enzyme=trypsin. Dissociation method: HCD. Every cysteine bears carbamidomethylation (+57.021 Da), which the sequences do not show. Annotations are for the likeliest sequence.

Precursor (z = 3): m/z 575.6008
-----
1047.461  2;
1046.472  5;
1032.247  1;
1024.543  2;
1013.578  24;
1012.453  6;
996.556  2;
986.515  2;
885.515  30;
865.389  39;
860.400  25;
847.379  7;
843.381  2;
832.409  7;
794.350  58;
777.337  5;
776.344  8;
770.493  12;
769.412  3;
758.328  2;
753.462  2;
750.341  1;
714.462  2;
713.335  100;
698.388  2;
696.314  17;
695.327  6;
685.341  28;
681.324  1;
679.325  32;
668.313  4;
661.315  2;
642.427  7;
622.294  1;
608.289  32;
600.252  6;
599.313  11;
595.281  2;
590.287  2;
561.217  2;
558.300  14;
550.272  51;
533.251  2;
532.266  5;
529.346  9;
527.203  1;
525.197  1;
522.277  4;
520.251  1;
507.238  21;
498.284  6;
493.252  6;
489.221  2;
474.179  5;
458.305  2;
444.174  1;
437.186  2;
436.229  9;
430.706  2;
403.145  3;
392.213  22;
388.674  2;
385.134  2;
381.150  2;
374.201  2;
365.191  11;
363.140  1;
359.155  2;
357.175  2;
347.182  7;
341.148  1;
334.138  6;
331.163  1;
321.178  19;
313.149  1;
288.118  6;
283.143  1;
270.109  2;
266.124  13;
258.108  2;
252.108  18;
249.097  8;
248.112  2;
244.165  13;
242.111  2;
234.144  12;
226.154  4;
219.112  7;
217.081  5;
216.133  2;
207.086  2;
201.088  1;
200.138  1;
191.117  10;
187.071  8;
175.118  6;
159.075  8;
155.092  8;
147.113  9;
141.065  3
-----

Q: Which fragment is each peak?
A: b7 (713.335), y8 (794.350), b6 (550.272), y9 (865.389), y6 (608.289), y7 (679.325), a7 (685.341), b8 (860.400), y4 (392.213), y5 (507.238), y3 (321.178), b2 (252.108), b7-NH3 (696.314), y2 (234.144), b3 (365.191), int FA-CO (191.117), b4 (436.229), y1 (147.113), y8-H2O (776.344), int AD (187.071), int AS (159.075), y9-H2O (847.379), a8 (832.409), b3-H2O (347.182), int FA (219.112), y10 (1012.453), b7-H2O (695.327), int DAT (288.118), b5 (493.252), int FAD (334.138), b10 (1046.472), int TD (217.081), b6-H2O (532.266), a6 (522.277), int DATD (403.145), int AS-H2O (141.065), y7-H2O (661.315), b8²⁺ (430.706), y8-H2O²⁺ (388.674), int DAT-H2O (270.109), y2-H2O (216.133), int ADA (258.108), y4-H2O (374.201), int ADAT (359.155), b6-NH3 (533.251), b8-NH3 (843.381), b7²⁺ (357.175), y7-H2O²⁺ (331.163)

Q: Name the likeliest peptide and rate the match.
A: HNIAGGYFADATDASSK
Confidence in the match: 99%
Lower-ranked matches: -

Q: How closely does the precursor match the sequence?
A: m/z (calc) = 575.6007; error = +0.2 ppm.